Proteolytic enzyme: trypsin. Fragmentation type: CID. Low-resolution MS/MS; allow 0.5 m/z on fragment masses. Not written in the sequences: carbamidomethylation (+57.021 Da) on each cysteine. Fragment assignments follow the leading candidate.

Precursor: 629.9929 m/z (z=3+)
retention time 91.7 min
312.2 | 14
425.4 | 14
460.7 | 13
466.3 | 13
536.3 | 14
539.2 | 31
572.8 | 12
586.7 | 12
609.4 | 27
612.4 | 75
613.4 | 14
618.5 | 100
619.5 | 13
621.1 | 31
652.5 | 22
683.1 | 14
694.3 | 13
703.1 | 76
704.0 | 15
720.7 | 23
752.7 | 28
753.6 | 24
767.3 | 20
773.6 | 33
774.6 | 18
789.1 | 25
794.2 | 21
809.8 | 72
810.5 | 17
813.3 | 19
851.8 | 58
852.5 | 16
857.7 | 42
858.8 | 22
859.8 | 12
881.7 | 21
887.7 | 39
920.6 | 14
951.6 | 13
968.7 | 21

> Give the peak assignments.
y2 312.2
y3 425.4
b7^2+ 460.7
b4 466.3
y4 539.2
b5-17 609.4
y5 652.5
y6 767.3
b6 773.6
b6 iso1 774.6
b13^2+ 789.1
b14^2+ 857.7
y7 881.7
b7 920.6
y8 968.7

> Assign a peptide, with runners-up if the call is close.
RPLVCFFSNDLNIHR (near certain)

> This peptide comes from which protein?
Uncharacterized protein (NWMN_1499, A0A0H3K8U2), residues 273 to 287.

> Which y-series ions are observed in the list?
y2, y3, y4, y5, y6, y7 and y8.